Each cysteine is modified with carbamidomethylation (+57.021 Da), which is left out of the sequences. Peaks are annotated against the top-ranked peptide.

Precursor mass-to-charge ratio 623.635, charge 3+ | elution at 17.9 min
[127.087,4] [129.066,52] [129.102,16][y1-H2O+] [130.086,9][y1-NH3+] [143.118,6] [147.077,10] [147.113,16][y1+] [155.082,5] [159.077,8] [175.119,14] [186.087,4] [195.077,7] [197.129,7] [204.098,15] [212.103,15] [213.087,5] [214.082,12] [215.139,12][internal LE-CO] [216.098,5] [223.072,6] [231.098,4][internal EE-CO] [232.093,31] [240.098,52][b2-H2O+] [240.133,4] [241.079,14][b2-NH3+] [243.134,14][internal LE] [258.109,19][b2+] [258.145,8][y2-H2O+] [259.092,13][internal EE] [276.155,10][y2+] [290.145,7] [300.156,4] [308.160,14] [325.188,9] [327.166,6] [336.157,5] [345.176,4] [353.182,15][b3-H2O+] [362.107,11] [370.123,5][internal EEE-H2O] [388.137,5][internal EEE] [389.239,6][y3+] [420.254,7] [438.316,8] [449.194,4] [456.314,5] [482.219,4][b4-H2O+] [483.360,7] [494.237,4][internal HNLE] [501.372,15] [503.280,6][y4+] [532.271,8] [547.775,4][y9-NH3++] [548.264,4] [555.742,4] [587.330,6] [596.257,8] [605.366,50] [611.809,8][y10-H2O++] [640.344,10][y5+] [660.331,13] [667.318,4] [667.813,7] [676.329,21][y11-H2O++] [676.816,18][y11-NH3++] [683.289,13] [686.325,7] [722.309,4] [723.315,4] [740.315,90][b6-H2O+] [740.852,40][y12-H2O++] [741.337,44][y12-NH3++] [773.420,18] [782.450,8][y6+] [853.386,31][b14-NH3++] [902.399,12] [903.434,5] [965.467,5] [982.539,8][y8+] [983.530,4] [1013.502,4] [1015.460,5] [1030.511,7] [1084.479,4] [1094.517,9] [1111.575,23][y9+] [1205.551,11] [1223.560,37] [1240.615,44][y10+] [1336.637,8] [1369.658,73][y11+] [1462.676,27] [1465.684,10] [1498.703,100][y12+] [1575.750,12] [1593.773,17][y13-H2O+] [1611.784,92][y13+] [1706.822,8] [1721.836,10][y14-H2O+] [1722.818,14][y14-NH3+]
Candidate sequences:
  EQLEEEEEAK[+14.0157]HNLEK (prob. 90%)
PTMs: methylation on K10; Elemental formula: C78H125N21O32; Share of listed intensity explained: 58%; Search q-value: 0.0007; Neutral mass: 1867.883 Da; Residues the ladder does not order: E1-Q2, E8-A9

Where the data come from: Material from Homo sapiens was analysed. Recorded for this sample: material: laser-microdissected glomeruli (FFPE kidney biopsy). Digested with trypsin.